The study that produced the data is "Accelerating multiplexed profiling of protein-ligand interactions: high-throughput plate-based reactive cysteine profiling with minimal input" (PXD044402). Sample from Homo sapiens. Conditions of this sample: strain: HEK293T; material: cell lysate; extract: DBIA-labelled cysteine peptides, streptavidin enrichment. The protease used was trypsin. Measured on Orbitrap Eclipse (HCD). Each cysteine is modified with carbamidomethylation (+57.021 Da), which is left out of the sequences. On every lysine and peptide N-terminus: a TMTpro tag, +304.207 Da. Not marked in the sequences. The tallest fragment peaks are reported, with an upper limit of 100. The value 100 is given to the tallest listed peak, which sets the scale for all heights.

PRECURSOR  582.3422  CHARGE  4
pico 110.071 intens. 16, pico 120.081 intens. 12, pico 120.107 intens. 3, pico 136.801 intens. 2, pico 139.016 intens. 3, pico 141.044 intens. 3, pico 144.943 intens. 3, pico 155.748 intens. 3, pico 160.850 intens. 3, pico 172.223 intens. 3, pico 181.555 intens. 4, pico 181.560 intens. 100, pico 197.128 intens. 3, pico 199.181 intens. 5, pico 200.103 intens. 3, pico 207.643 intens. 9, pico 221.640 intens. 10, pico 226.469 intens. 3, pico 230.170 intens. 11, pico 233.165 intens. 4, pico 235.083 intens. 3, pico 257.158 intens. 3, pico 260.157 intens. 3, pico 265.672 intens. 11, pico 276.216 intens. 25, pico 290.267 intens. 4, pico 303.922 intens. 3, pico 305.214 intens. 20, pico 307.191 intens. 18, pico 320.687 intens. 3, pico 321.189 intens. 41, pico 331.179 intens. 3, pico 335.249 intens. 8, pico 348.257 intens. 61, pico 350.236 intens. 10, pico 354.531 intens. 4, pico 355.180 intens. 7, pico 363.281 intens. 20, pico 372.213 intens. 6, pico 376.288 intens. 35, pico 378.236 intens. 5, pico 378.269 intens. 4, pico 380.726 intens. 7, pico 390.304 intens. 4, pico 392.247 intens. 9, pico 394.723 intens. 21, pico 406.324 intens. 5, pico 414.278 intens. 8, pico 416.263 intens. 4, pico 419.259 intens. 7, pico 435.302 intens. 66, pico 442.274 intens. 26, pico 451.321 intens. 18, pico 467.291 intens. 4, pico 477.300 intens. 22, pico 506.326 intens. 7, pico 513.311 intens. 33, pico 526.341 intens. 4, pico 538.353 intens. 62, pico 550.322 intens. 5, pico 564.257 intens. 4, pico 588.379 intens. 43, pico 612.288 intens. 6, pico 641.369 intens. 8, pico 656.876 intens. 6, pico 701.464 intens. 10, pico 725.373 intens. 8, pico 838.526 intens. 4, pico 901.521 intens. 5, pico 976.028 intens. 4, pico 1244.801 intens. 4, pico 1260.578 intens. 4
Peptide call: HAQFLLVNFNHIHK
Confidence: very high
Bond coverage: 11 of 13
Residues the ladder does not order: V7-N8, F9-N10
What each peak is:
110.071: imm H
120.081: imm F
221.640: b1++
257.158: b2++
305.214: whole tag
321.189: b3++
394.723: b4++
414.278: a1+
442.274: b1+
451.321: y1+
513.311: b2+
550.322: y6++
588.379: y2+
641.369: b3+
656.876: y8++
701.464: y3+
838.526: y4+
901.521: b5+